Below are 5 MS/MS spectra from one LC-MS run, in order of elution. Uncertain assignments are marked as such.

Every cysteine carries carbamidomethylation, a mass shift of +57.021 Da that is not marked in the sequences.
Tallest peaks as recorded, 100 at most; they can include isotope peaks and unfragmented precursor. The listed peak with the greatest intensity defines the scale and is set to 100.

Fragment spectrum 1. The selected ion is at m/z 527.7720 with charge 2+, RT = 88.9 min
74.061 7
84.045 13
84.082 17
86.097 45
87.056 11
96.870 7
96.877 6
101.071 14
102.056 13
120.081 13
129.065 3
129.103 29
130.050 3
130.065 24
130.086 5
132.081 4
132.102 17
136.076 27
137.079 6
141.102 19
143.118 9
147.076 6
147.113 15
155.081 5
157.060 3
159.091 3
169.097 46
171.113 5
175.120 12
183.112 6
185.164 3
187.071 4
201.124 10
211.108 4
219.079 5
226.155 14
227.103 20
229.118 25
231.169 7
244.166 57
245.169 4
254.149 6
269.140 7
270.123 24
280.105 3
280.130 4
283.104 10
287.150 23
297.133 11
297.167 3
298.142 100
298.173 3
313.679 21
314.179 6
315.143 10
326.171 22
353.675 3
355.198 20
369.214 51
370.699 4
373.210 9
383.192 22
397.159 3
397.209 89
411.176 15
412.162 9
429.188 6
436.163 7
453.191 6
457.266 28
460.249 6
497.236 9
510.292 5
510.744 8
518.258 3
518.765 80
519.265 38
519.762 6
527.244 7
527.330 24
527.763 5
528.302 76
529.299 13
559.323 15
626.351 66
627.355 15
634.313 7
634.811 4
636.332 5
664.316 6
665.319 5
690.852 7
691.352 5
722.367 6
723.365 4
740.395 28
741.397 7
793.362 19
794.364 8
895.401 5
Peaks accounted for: no ion series assigned
Candidate sequences: no confident match

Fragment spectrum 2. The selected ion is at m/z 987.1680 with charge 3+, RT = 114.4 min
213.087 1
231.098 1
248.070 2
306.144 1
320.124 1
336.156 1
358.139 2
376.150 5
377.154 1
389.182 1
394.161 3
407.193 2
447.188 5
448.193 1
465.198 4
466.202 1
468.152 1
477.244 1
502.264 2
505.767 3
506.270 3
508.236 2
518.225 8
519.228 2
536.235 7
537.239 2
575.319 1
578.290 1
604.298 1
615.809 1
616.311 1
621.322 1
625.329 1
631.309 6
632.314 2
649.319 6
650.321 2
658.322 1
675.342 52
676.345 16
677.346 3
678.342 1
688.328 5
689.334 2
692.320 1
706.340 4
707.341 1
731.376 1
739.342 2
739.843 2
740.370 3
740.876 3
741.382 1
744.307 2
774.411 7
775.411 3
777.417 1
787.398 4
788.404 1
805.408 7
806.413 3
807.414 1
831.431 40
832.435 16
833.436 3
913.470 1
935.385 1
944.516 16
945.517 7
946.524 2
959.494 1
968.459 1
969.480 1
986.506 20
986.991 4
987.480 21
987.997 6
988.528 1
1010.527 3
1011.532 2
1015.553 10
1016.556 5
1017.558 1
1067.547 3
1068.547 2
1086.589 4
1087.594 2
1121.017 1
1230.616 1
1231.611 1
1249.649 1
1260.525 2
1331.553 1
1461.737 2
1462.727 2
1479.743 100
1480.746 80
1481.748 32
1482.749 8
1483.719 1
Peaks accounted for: no ion series assigned
Candidate sequences: not identified

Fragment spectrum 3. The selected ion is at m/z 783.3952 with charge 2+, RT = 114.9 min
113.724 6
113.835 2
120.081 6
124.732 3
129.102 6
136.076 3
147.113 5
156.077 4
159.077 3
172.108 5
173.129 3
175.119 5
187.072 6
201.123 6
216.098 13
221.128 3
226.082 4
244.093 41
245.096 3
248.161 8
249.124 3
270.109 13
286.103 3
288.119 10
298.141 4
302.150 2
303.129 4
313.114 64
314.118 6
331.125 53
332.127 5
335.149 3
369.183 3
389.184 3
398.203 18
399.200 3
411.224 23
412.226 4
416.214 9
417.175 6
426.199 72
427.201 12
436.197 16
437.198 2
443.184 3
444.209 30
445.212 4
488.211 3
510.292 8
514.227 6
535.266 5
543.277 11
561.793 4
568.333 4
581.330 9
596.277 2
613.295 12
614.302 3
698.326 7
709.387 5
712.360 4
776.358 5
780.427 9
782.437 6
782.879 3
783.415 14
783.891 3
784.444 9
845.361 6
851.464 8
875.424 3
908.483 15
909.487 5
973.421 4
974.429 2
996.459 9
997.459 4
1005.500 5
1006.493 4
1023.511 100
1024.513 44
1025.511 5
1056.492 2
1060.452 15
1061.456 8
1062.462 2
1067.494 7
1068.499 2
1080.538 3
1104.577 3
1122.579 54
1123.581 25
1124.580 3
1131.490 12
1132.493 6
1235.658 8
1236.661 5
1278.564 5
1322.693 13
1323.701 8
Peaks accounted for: no ion series assigned
Candidate sequences: no confident match

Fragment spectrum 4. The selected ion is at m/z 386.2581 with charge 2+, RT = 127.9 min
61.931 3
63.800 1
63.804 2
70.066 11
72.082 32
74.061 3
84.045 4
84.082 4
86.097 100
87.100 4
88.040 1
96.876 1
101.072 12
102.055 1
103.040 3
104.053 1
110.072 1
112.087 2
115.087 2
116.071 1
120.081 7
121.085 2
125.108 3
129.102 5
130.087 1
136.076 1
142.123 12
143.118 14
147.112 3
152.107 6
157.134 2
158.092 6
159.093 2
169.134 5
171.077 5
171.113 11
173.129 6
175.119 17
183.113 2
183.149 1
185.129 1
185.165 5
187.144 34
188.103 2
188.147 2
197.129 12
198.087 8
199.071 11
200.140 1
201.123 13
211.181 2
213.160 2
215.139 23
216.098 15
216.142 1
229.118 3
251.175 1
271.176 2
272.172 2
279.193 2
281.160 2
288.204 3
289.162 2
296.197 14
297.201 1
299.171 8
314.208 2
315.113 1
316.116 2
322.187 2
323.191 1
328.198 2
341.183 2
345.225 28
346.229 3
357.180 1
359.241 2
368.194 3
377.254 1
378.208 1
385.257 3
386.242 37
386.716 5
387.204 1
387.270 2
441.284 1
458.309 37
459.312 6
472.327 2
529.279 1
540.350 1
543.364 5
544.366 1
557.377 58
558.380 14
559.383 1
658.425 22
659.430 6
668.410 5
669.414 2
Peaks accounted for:
- 175.119: y1 +R
- 288.204: y2 +I
- 345.225: y3 +G
- 458.309: y4 +L
- 557.377: y5 +V
- 279.193: y5++
- 658.425: y6 +T
- 215.139: b2 +LT
- 314.208: b3 +V
- 158.092: y1-NH3
- 271.176: y2-NH3
- 328.198: y3-NH3
- 441.284: y4-NH3
- 540.350: y5-NH3
- 197.129: b2-H2O
- 296.197: b3-H2O
- 187.144: a2
- 377.254: precursor-H2O++
- 143.118: internal LG-CO
- 171.113: internal LG
- 173.129: internal TV-CO
- 183.113: internal TV-H2O
- 185.165: internal VL-CO
- 201.123: internal TV
- 213.160: internal VL
- 72.082: imm. V
- 74.061: imm. T
- 86.097: imm. L/I
- 112.087: imm. R-NH3
- 87.100: imm. L/I M+1
- 188.147: a2 M+1
- 216.142: b2 M+1
- 297.201: b3-H2O M+1
- 346.229: y3 M+1
- 459.312: y4 M+1
- 558.380: y5 M+1
- 559.383: y5 M+2
- 659.430: y6 M+1
Candidate sequences:
- LTVLGIR, 98%

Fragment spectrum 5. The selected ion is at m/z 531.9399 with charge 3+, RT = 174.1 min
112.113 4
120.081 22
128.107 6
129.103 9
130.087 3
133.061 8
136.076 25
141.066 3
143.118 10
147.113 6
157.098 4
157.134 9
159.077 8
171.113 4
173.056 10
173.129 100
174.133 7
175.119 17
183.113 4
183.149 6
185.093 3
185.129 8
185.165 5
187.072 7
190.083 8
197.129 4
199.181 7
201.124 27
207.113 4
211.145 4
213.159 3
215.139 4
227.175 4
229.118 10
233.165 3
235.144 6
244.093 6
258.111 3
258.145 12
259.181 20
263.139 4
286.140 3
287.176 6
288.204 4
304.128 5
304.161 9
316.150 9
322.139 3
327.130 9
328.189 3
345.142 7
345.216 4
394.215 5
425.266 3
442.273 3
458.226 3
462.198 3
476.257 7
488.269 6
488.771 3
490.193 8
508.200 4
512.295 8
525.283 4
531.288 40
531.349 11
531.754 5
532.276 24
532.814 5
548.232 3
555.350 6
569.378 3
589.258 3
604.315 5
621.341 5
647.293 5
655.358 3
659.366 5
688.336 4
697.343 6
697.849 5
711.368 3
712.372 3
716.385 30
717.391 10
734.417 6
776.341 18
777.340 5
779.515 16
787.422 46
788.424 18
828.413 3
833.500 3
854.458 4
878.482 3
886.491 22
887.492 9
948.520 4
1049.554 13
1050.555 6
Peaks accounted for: no ion series assigned
Candidate sequences: no reliable match

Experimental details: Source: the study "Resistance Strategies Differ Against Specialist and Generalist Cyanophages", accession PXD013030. Sample conditions: organism: Synechococcus; treatment: cyanophage infection. Digestion of the proteins employed trypsin. Instrument: Q Exactive (fragmentation by HCD).